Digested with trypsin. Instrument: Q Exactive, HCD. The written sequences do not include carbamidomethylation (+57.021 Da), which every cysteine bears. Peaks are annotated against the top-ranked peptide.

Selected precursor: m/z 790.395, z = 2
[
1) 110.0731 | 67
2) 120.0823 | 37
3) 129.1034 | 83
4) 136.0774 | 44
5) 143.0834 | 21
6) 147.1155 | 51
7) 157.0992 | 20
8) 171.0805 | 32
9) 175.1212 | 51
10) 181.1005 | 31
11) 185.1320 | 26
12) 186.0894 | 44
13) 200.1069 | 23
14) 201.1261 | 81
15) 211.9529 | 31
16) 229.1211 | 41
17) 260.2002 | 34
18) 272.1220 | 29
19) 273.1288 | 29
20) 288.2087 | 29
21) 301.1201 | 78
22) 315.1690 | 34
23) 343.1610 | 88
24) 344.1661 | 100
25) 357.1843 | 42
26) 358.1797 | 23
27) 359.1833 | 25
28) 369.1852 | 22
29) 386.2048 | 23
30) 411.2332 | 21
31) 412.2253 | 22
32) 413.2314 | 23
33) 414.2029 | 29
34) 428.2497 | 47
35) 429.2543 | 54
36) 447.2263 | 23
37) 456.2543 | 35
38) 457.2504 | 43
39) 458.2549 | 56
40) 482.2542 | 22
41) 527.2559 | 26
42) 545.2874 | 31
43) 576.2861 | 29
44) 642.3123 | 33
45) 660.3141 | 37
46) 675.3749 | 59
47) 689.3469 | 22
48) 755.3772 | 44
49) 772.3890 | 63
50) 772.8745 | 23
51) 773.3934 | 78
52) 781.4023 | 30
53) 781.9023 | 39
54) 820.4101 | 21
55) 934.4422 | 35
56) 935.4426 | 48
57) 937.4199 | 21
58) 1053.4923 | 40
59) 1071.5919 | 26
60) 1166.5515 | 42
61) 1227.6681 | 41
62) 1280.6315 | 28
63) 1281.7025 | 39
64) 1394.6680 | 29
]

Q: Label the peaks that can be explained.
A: y1 at 147.1155, y4 at 447.2263, y6 at 689.3469, y9 at 1053.4923, y9^2 at 527.2559, y10 at 1166.5515, y12 at 1394.6680, b2 at 186.0894, b3 at 301.1201, b4 at 414.2029, y1-H2O at 129.1034, y3-H2O at 315.1690, a4 at 386.2048, precursor-H2O^2 at 781.4023, Y immonium at 136.0774, precursor-H2O^2 13C at 781.9023

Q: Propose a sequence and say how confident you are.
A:
  GQDLLNSYIENEGK [99%]